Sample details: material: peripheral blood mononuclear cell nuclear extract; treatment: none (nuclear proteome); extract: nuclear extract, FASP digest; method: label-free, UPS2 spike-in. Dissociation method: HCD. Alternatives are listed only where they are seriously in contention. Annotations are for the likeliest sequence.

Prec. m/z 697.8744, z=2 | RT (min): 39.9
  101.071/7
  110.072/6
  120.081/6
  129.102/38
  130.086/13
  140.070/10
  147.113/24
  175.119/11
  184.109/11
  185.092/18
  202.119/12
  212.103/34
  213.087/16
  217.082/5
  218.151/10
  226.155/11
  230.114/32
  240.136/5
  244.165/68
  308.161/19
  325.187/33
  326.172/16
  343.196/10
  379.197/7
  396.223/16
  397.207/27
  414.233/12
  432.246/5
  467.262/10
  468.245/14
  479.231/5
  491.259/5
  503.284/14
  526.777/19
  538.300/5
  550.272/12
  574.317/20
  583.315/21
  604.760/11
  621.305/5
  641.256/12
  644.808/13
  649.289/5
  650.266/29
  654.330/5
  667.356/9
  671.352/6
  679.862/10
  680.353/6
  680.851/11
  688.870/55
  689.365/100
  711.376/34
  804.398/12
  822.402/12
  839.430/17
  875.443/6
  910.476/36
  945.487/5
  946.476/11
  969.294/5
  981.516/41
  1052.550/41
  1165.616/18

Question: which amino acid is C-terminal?
Lysine, written K.

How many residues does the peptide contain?
The peptide is 14 residues long.

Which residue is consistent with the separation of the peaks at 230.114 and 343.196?
Spacing 113.082 -> leucine or isoleucine (L/I), residue mass 113.084.

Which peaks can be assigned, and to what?
a1 (101.071); imm. H (110.072); y1-H2O (129.102); y1-NH3 (130.086); y1 (147.113); a2 (202.119); b2-H2O (212.103); b2-NH3 (213.087); y2-H2O (226.155); b2 (230.114); y2 (244.165); b3-H2O (325.187); b3-NH3 (326.172); b3 (343.196); b4-H2O (396.223); b4-NH3 (397.207); b4 (414.233); y4 (432.246); b5-H2O (467.262); b5-NH3 (468.245); y10++ (491.259); y5 (503.284); y11++ (526.777); b6-H2O (538.300); y6 (574.317); y12++ (583.315); prec-H2O++ (688.870); prec-NH3++ (689.365); y7 (711.376); b8-NH3 (804.398); y8-NH3 (822.402); y8 (839.430); b9-NH3 (875.443); y9 (910.476); b10-H2O (945.487); b10-NH3 (946.476); y10 (981.516); y11 (1052.550); y12 (1165.616)

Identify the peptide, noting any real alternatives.
QTIAAAQHAASTPK, probability 99%

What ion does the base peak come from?
Ion prec-NH3++ is the peak at m/z 689.365: the whole peptide after loss of ammonia.

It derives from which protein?
Talin-1 (TLN1, Q9Y490), residues 930 to 943.

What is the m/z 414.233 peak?
The ion b4 gives the peak at m/z 414.233; it corresponds to the first 4 residues (QTIA), charge 1+.

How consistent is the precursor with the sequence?
The error is +2.1 ppm relative to the theoretical m/z of 697.8730.